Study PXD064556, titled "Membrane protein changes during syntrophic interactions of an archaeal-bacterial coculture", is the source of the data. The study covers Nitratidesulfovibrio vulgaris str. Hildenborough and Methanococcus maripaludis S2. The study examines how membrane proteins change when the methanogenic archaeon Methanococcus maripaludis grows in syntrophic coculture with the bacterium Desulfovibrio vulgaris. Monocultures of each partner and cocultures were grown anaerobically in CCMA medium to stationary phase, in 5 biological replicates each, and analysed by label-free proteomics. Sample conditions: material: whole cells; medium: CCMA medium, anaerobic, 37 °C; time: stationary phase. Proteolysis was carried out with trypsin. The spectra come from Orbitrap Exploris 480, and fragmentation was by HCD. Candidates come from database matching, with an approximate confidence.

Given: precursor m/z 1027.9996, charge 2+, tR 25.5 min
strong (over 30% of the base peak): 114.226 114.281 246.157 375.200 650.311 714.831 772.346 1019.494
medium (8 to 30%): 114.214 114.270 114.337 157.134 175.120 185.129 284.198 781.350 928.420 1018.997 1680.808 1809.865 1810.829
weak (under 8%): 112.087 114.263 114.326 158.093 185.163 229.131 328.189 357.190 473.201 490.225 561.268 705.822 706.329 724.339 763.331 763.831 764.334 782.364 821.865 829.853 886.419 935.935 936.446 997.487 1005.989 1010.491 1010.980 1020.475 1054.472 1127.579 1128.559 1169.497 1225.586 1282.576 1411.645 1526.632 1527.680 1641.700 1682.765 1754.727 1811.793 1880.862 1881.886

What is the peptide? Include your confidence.
AIVIDDEGGTRFGYADEAR, probability 99%

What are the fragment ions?
112.087 -> Imm-R-NH3; 157.134 -> a2; 158.093 -> y1-NH3; 175.120 -> y1; 185.129 -> b2; 229.131 -> y2-NH3; 246.157 -> y2; 284.198 -> b3; 328.189 -> int VID; 357.190 -> y3-H2O; 375.200 -> y3; 473.201 -> y4-NH3; 490.225 -> y4; 561.268 -> y5; 650.311 -> y12(2+); 705.822 -> y13-H2O(2+); 706.329 -> y13-H2O(2+) 13C; 714.831 -> y13(2+); 763.831 -> y14-NH3(2+); 764.334 -> y14-NH3(2+) 13C; 772.346 -> y14(2+); 781.350 -> y7; 829.853 -> y15(2+); 928.420 -> y8; 935.935 -> y17(2+); 1018.997 -> precursor-H2O(2+); 1019.494 -> precursor-H2O(2+) 13C; 1127.579 -> b11; 1282.576 -> y12-NH3; 1680.808 -> b16; 1880.862 -> b18

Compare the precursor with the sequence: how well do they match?
The deviation from the calculated m/z of 1027.9925 is +6.9 ppm.

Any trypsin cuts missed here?
1: after R11.

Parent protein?
Aldehyde:ferredoxin oxidoreductase, tungsten-containing (aor, Q72CV4, Nitratidesulfovibrio vulgaris), residues 200 to 218.